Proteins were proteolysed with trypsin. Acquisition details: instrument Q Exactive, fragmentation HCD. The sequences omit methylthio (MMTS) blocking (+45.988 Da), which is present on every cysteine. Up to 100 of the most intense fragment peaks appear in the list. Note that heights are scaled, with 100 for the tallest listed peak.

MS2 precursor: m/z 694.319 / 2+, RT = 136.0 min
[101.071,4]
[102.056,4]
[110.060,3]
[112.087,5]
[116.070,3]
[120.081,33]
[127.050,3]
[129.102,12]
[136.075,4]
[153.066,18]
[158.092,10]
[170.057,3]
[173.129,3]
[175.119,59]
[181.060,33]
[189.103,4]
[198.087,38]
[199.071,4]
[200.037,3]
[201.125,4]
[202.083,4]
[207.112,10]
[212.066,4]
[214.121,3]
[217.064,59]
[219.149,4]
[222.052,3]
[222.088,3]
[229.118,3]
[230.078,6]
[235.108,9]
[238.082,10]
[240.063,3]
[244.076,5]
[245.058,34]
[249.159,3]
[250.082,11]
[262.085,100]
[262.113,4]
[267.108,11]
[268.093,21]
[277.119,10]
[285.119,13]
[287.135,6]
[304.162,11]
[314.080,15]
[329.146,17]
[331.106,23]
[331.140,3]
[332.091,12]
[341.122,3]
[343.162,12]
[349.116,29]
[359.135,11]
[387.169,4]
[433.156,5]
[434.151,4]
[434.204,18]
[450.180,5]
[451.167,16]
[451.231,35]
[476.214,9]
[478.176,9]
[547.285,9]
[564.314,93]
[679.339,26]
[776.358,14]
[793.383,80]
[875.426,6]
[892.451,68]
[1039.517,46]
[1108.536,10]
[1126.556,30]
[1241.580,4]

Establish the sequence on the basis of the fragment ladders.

The precursor's neutral mass is 1386.623 Da, given m/z 694.319 and charge 2+.

Reading the y ions from the C-terminus, with water plus a proton (19.018) as the start:
y1 175.119: +156.101 = R
y2 304.162: +129.043 = E
y3 451.231: +147.069 = F
y4 564.314: +113.083 = L/I
y5 679.339: +115.025 = D
y6 793.383: +114.044 = N
y7 892.451: +99.068 = V
y8 1039.517: +147.066 = F
y9 1126.556: +87.039 = S
From the last y ion to the intact peptide (MH+): 261.07 = possibly M(+15.99) + N (order not shown)

From a start of one proton (1.007), the b ions read from the N-terminal end:
b2 262.085: +261.078 = possibly M(+15.99) + N (order not shown)
b3 349.116: +87.031 = S

Partial sequence: {261.078}SFVNDLFER. L = Leu or Ile.

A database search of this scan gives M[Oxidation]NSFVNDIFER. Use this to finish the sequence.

The gap of 261.078 is M[Oxidation]N, calculated 261.078.
Calculated mass 1386.624 Da; observed 1386.623 Da.

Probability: 99%
Peak annotations: 102.056 imm. E; 112.087 imm. R-17; 120.081 imm. F; 158.092 y1-17; 175.119 y1; 198.087 b2-64; 201.125 DI-28 internal; 202.083 NS internal; 207.112 SF-28 internal; 229.118 DI internal; 230.078 ND internal; 235.108 SF internal; 244.076 b2-18; 245.058 b2-17; 262.085 b2; 277.119 FE internal; 285.119 b3-64; 287.135 y2-17; 304.162 y2; 329.146 VND internal; 331.106 b3-18; 332.091 b3-17; 343.162 NDI internal; 349.116 b3; 434.204 y3-17; 451.231 y3; 476.214 FVND internal; 478.176 b4-18; 547.285 y4-17; 564.314 y4; 679.339 y5; 776.358 y6-17; 793.383 y6; 875.426 y7-17; 892.451 y7; 1039.517 y8; 1108.536 y9-18; 1126.556 y9